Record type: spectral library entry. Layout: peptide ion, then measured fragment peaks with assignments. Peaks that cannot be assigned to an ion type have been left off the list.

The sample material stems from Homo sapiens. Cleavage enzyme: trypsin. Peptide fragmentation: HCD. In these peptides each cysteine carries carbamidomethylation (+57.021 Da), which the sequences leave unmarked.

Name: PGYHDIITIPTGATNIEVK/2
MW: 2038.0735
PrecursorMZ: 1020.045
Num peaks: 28
110.072 29 H immonium
129.102 18 y1-H2O
136.076 9 Y immonium
147.113 10 y1
246.182 15 y2
253.093 18 int HD
327.166 9 int PTGA
357.214 11 y3-H2O
366.177 10 int HDI
375.223 11 y3
427.210 17 a4
455.205 22 b4
542.258 15 int PTGATN
552.219 18 b5-H2O
570.231 77 b5
665.304 10 b6-H2O
683.314 58 b6
703.396 12 y6
796.401 36 b7
831.453 8 y8
879.437 39 b8-H2O
897.447 23 b8
992.521 35 b9-H2O
1010.535 30 b9
1029.557 100 y10
1142.651 14 y11
1243.685 24 y12
1356.762 14 y13
P(correct): 99%